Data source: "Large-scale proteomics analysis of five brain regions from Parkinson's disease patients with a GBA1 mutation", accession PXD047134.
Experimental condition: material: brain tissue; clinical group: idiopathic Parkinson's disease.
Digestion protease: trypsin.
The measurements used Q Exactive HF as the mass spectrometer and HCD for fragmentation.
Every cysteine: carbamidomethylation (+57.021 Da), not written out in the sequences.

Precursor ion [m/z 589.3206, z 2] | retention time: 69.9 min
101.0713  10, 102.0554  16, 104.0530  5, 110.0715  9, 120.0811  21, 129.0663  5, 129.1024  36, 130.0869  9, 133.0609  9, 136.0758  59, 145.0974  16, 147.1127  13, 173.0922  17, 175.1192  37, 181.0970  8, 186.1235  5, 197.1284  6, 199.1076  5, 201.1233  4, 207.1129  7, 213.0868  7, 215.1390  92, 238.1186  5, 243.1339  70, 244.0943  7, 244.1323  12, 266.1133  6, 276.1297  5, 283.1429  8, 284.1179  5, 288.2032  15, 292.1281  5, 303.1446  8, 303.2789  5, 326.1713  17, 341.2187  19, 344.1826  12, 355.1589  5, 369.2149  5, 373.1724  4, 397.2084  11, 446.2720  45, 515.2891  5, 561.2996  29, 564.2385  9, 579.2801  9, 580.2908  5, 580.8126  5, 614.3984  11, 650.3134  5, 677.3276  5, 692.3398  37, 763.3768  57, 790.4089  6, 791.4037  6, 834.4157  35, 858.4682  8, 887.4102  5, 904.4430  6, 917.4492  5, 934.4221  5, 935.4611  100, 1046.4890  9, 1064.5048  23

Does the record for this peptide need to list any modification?
None to report.

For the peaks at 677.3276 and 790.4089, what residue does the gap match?
Gap 113.0813: leucine or isoleucine (L/I), residue mass 113.0841.

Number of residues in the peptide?
9 residues in total.

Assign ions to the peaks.
ion	m/z
immonium E	102.0554
immonium Y	136.0758
y1	175.1192
b2-NH3	303.1446
b4	564.2385
parent-NH3²⁺	580.8126
y5	614.3984
b5	677.3276
b6	790.4089
y7	858.4682

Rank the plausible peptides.
YREDIINVR
Confidence: confident, 99%
Looks chimeric with: IETAAMDGTLR, 2+, precursor 589.30. Ions: b2 243.1339, y2 288.2032, b3 344.1826, y4 446.2720, y5 561.2996, y6 692.3398, y7 763.3768, y8 834.4157, y9 935.4611, y10 1064.5048